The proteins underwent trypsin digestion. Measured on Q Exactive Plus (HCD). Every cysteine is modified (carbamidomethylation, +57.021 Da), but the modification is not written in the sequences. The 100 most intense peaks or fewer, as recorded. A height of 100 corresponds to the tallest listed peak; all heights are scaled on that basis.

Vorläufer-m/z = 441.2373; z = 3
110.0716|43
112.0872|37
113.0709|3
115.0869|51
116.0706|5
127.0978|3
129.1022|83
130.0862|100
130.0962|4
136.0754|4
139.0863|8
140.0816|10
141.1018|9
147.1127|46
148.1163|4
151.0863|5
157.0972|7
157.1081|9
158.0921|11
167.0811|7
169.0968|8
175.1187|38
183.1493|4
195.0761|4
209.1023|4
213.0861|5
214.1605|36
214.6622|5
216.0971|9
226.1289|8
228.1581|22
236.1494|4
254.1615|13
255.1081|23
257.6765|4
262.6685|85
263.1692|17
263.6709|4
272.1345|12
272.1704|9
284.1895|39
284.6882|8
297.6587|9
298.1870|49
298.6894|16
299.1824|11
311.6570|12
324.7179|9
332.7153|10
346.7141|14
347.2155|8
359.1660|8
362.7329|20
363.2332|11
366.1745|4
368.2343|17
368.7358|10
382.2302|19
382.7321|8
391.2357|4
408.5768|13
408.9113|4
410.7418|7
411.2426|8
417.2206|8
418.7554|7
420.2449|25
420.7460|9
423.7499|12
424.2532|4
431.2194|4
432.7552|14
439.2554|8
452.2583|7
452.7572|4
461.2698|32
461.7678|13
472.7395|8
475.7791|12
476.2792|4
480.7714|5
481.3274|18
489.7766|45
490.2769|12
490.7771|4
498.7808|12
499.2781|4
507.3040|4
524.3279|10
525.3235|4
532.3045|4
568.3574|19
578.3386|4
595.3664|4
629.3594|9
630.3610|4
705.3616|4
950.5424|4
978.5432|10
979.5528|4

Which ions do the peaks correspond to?
m/z 112.0872: Imm-R-NH3
m/z 129.1022: y1-H2O
m/z 130.0862: y1-NH3
m/z 147.1127: y1
m/z 148.1163: y1 13C
m/z 216.0971: internal TGG
m/z 228.1581: b4 2+
m/z 262.6685: b5-H3PO4 2+
m/z 263.1692: b5-H3PO4 2+ 13C
m/z 263.6709: b5-H3PO4 2+ 13C2
m/z 298.1870: b6-H3PO4 2+
m/z 298.6894: b6-H3PO4 2+ 13C
m/z 311.6570: b5 2+
m/z 346.7141: b7-H3PO4 2+
m/z 347.2155: b7-H3PO4 2+ 13C
m/z 382.2302: b8-H3PO4 2+
m/z 382.7321: b8-H3PO4 2+ 13C
m/z 408.5768: prec-H3PO4 3+
m/z 408.9113: prec-H3PO4 3+ 13C
m/z 431.2194: b8 2+
m/z 432.7552: b9-H3PO4 2+
m/z 461.2698: y5
m/z 472.7395: b9-H2O 2+
m/z 489.7766: b11-H3PO4 2+
m/z 490.2769: b11-H3PO4 2+ 13C
m/z 490.7771: b11-H3PO4 2+ 13C2
m/z 524.3279: b5-H3PO4
m/z 532.3045: y6
m/z 595.3664: b6-H3PO4
m/z 629.3594: y7
m/z 630.3610: y7 13C
m/z 978.5432: b11-H3PO4
m/z 979.5528: b11-H3PO4 13C

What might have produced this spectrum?
VARKS[Phospho]APATGGVK (0.99)

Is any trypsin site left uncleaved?
2: after R3 and K4.

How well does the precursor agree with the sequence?
Error -1.1 ppm vs. calculated m/z 441.2378.

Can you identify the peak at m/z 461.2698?
m/z 461.2698 is labelled y5, which refers to the last 5 residues (TGGVK), charge 1+.

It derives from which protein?
Histone H3.1t (H3-4, Q16695), residues 25 to 37.